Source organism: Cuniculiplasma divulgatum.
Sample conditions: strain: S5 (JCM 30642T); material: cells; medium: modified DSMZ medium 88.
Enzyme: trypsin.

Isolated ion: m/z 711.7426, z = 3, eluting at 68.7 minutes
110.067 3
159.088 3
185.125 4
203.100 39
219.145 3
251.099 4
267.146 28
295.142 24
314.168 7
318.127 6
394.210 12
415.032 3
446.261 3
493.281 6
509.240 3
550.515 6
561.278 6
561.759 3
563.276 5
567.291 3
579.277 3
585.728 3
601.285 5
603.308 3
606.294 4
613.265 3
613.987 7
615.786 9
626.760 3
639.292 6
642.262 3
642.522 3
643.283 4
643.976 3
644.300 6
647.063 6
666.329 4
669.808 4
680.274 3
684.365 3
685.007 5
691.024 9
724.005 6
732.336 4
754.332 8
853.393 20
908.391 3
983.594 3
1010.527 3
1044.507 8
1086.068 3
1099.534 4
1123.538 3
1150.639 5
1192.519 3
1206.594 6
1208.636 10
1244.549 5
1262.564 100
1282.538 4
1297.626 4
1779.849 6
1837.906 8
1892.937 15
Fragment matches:
y10: 983.594
b4: 493.281
b10: 1150.639
Candidate: KHNISIIAWSPLAQGVLTGK
Assignment confidence: toss-up, 60%